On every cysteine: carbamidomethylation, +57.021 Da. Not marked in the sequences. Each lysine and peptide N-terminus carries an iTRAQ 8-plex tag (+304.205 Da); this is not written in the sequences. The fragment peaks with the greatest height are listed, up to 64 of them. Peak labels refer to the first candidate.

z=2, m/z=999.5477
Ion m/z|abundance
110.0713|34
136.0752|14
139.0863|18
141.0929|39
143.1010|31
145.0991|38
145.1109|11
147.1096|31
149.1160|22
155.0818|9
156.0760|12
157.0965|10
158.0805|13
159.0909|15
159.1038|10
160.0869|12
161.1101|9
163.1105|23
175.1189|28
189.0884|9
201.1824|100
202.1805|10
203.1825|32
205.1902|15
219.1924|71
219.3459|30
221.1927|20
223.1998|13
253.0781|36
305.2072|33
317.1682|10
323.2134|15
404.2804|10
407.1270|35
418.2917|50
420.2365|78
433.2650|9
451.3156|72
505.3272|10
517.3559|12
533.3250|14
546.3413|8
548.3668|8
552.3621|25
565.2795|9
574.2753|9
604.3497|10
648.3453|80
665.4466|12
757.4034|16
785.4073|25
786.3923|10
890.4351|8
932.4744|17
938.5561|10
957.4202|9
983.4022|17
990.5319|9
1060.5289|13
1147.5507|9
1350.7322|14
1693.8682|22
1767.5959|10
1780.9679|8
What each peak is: 110.07 is H immonium; 159.09 is W immonium; 420.24 is b1; 451.32 is y1; 505.33 is a2; 533.33 is b2; 552.36 is y2; 565.28 is b7-H2O^2; 648.35 is b3; 665.45 is y3; 785.41 is b4; 932.47 is b5; 938.56 is y5; 990.53 is parent-H2O^2; 1060.53 is b6; 1147.55 is b7; 1350.73 is y8
Sequence: DLDHFQSWLTK, high, 99%
Formula: C78[13C]14H140N22[15N]2O25
Calculated mass: 1997.0832 Da
Precursor error: -1.2 ppm
Protein match: Spectrin beta chain (C7M84_024728, A0A423U089)
Precursor neutral mass: 1997.081 Da

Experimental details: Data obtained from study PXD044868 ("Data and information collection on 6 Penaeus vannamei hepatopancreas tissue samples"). The sample derives from Penaeus vannamei. The sample: material: hepatopancreas; treatment: white spot syndrome virus infection; time: 12 h post infection. Digestion was done with trypsin. What were the spectra measured on? Q Exactive HF.